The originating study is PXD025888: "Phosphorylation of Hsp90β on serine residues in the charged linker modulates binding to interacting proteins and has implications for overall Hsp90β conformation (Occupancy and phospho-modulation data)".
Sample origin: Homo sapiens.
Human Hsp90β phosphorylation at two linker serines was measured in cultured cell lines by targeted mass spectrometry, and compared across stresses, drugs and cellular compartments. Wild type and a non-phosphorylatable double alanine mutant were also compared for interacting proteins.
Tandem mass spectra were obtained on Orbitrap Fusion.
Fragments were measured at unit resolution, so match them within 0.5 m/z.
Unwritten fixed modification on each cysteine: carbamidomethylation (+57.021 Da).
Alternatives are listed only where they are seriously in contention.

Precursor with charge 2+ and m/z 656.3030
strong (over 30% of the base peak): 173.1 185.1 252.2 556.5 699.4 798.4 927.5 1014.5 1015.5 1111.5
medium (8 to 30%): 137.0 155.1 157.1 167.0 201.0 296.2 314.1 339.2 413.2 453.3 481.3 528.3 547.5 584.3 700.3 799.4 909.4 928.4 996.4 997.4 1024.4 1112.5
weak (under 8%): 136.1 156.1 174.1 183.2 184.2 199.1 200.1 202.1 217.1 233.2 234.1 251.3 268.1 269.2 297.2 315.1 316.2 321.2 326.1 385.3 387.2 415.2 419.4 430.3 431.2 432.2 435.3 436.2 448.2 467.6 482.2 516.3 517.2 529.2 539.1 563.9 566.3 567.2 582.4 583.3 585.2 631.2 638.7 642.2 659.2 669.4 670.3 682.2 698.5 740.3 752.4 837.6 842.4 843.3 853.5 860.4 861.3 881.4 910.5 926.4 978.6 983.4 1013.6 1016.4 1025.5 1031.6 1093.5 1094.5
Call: AEPSEVDMNSPK(+8)
Reliability: 0.99
PTMs: a heavy SILAC label on K12 | Chemical formula: C47[13C]6H86N12[15N]2O22S | Calculated mass: 1310.5904 Da | Mass error: +0.8 ppm | Backbone bonds with an ion: 10 of 11 | Measured neutral mass: 1310.591 Da | Order not fixed by the main ion series: A1-E2
Peaks accounted for: 137.0 is y1-H2O, 155.1 is y1, 173.1 is a2, 183.2 is b2-H2O, 201.0 is b2, 234.1 is y2-H2O, 252.2 is y2, 321.2 is y3-H2O, 339.2 is y3, 385.3 is b4, 435.3 is y4-H2O, 453.3 is y4, 547.5 is y10-H2O++, 556.5 is y10++, 566.3 is y5-H2O, 567.2 is y5-NH3, 584.3 is y5, 585.2 is y5 M+1, 699.4 is y6, 700.3 is y6 M+1, 798.4 is y7, 799.4 is y7 M+1, 909.4 is y8-H2O, 927.5 is y8, 928.4 is y8 M+1, 996.4 is y9-H2O, 1014.5 is y9, 1015.5 is y9 M+1, 1093.5 is y10-H2O, 1094.5 is y10-NH3, 1111.5 is y10, 1112.5 is y10 M+1